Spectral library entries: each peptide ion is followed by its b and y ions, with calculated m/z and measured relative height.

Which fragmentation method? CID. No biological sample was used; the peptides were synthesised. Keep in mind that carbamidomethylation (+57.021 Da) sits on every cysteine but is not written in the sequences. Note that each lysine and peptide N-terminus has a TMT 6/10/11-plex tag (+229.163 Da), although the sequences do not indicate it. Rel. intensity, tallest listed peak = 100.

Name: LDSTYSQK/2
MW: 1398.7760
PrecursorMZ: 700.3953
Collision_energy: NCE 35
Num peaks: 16
343.254 17 b1
376.276 22 y1
377.718 3 y4++
458.281 90 b2
471.758 2 y6++
504.334 10 y2
545.313 12 b3
591.366 28 y3
646.361 14 b4
754.430 19 y4
809.424 16 b5
855.477 16 y5
896.456 10 b6
942.509 100 y6
1024.515 17 b7
1057.536 37 y7

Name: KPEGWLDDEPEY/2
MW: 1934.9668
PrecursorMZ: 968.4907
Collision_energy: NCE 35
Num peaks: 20
408.177 11 y3
537.219 1 y4
585.358 6 b6++
587.428 20 b1
642.871 44 b7++
652.246 2 y5
700.385 100 b8++
764.906 66 b9++
767.273 2 y6
813.523 20 b3
870.545 6 b4
877.954 36 b11++
880.357 3 y7
1056.624 5 b5
1123.458 2 y9
1169.708 7 b6
1284.735 6 b7
1349.553 10 y11
1399.762 12 b8
1528.805 17 b9

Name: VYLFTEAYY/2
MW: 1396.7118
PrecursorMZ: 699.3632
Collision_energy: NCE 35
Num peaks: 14
329.239 1 b1
345.145 23 y2
416.182 3 y3
492.302 9 b2
545.224 2 y4
605.386 3 b3
646.272 6 y5
752.454 10 b4
793.340 2 y6
853.502 5 b5
906.424 1 y7
982.545 11 b6
1053.582 100 b7
1216.645 6 b8

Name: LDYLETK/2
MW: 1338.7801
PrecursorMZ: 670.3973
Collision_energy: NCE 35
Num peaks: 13
343.254 16 b1
360.229 2 y4++
376.276 13 y1
458.281 100 b2
477.323 36 y2
606.366 26 y3
621.345 24 b3
719.450 24 y4
734.429 21 b4
863.471 32 b5
882.513 96 y5
964.519 8 b6
997.540 36 y6